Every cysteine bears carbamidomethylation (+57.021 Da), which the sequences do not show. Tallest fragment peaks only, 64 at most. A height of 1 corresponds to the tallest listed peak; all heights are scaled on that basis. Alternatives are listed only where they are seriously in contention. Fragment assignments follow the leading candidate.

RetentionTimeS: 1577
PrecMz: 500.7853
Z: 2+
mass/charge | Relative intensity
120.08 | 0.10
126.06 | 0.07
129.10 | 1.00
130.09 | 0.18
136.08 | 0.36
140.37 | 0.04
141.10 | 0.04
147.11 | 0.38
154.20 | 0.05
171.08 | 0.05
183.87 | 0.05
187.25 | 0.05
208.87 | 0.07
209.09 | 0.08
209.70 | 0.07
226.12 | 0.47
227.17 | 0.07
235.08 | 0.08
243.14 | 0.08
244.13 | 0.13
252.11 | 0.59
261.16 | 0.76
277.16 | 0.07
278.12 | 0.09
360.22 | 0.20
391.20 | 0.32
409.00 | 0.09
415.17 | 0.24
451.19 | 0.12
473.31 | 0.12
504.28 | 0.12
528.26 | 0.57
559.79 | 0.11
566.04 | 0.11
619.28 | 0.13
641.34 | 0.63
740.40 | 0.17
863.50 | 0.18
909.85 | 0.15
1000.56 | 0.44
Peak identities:
147.11	y1 +K
261.16	y2 +N
360.22	y3 +V
473.31	y4 +I
863.50	y7 +NYL
252.11	b2 +HN
415.17	b3 +Y
528.26	b4 +L
641.34	b5 +I
740.40	b6 +V
129.10	y1-H2O
130.09	y1-NH3
244.13	y2-NH3
235.08	b2-NH3
1000.56	precursor
227.17	internal LI
277.16	internal YL
391.20	internal NYL
136.08	imm. Y
Possible sequences:
  HNYLIVNK (prob. 0.90)
Modifications: none | Chemical formula: C46H73N13O12 | Calculated mass: 999.5502 Da | Precursor error: +5.9 ppm | Share of listed intensity explained: 75% | Bond coverage: 7 of 7 | From protein: MSP7-like protein (PF3D7_1334800, Q8IDY0) | Protein positions: 253-260 | Observed mass: 999.556 Da | Order taken from the database: none

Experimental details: Source organism: Plasmodium falciparum 3D7. Experimental condition: strain: 3D7; material: schizont-stage parasites (saponin-lysed infected erythrocytes); treatment: vehicle (DMSO); time: 11 hours labelling, 34 to 45 hours post-invasion; medium: RPMI 1640 with Albumax II; extract: YnMyr-labelled proteins, neutravidin enriched. Digestion protease: trypsin. Measured on Q Exactive.